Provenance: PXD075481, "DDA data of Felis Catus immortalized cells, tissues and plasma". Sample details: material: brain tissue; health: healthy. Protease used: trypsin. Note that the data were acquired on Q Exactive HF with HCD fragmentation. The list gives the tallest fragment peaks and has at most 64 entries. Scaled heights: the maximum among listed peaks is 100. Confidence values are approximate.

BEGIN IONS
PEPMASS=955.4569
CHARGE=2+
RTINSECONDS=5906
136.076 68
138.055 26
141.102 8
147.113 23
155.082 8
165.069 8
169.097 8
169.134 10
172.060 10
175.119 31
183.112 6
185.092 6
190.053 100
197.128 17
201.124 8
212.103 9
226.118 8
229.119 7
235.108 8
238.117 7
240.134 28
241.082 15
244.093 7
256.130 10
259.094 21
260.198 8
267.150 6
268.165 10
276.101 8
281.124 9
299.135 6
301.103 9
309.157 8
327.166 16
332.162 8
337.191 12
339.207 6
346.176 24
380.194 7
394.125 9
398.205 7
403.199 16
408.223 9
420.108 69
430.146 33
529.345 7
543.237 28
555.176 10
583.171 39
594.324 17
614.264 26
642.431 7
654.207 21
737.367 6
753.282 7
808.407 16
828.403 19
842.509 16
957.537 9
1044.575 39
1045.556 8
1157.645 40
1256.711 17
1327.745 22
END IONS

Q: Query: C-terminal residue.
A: R, that is, arginine.

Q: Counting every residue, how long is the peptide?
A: 17 residues.

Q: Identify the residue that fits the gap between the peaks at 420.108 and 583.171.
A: Subtraction gives 163.063, which matches the residue mass of tyrosine (Y) (163.063).

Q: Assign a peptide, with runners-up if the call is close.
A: (+42.01)-M(+15.99)DDYAVLSDAELAAVLR
Confidence in the match: 99%

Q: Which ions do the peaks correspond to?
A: imm(Y) = 136.08, y1 = 175.12, internal LS-H2O = 183.11, b1 = 190.05, internal LS = 201.12, internal YA = 235.11, b2-CH4SO = 241.08, internal DDY = 394.13, b3 = 420.11, y5 = 529.35, a4 = 555.18, b4 = 583.17, y6 = 642.43, b5 = 654.21, b6 = 753.28, y8 = 842.51, y9 = 957.54, y10 = 1044.58, y11 = 1157.65, y12 = 1256.71, y13 = 1327.75

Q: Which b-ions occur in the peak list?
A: b1, b3, b4, b5 and b6.